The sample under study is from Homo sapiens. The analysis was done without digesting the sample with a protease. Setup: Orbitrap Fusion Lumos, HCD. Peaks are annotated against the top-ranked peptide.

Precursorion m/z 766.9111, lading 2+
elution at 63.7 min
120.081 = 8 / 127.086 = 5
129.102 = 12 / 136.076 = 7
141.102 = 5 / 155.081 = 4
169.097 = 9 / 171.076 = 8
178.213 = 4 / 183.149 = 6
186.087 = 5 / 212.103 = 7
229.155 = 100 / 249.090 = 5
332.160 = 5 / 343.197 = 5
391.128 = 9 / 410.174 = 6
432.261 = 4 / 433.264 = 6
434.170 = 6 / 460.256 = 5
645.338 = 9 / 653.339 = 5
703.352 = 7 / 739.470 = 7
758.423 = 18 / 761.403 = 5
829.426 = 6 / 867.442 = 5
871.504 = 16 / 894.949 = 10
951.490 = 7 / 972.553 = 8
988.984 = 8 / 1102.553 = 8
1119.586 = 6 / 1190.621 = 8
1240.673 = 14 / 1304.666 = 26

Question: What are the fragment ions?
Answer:
229.155,y_2
343.197,y_3
169.097,b_2
332.160,b_3
460.256,b_4
645.338,b_6
758.423,b_7
871.504,b_8
972.553,b_9
1119.586,b_10
1190.621,b_11
1304.666,b_12
1102.553,b_10-NH3
1240.673,b_12-CH4SO
141.102,a_2
432.261,a_4
186.087,int(GQ)
212.103,int(NP)
249.090,int(TM(+15.99))
434.170,int(TM(+15.99)AN)
136.076,Imm-Y

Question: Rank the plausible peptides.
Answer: {"PAYKGQILTM(+15.99)ANPI": "99%"}

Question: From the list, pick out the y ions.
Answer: y2 and y3.

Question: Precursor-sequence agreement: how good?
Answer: The computed m/z is 766.9107; the error is therefore +0.5 ppm.

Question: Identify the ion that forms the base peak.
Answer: Assignment for m/z 229.155: y_2, i.e. the last 2 residues (PI), charge 1+.